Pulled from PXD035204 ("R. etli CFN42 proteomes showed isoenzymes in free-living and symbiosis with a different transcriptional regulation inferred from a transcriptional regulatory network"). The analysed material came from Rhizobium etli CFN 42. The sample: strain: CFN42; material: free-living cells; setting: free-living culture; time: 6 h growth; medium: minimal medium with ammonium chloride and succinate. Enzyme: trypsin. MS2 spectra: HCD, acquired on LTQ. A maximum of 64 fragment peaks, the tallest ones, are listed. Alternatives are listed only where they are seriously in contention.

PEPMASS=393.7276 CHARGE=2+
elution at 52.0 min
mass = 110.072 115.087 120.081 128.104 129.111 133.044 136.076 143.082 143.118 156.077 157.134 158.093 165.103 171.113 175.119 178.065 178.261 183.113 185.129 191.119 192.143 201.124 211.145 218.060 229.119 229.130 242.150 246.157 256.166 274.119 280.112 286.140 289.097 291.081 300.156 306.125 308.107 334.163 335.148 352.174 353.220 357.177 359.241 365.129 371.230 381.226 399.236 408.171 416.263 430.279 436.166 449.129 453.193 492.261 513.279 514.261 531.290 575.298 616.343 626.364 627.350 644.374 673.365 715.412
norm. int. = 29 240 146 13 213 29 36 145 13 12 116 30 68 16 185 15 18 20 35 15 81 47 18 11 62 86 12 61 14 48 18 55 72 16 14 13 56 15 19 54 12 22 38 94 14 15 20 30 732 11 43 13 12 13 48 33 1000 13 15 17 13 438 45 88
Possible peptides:
* AAIDGIAR, probability 99%
Modifications: none
Formula: C33H59N11O11
Error: +1.4 ppm
Bond coverage: 7 of 7
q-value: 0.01
Protein: Small ribosomal subunit protein uS2 (rpsB, Q2K8Y7)
Protein positions: 221-228
Organism: Rhizobium etli
Peak annotations: 531.290: y5, 416.263: y4, 644.374: y6, 115.087: a2, 175.119: y1, 143.082: b2, 157.134: int. AI-CO, 715.412: y7, 229.130: y2-NH3, 229.119: int. ID, 246.157: y2, 286.140: int. IDG, 513.279: y5-H2O, 201.124: int. ID-CO, 359.241: y3, 185.129: int. AI, 514.261: y5-NH3, 158.093: y1-NH3, 357.177: int. AIDG, 399.236: y4-NH3, 626.364: y6-H2O, 171.113: int. GI, 300.156: int. AID, 256.166: b3, 143.118: int. GI-CO, 627.350: y6-NH3, 242.150: int. GIA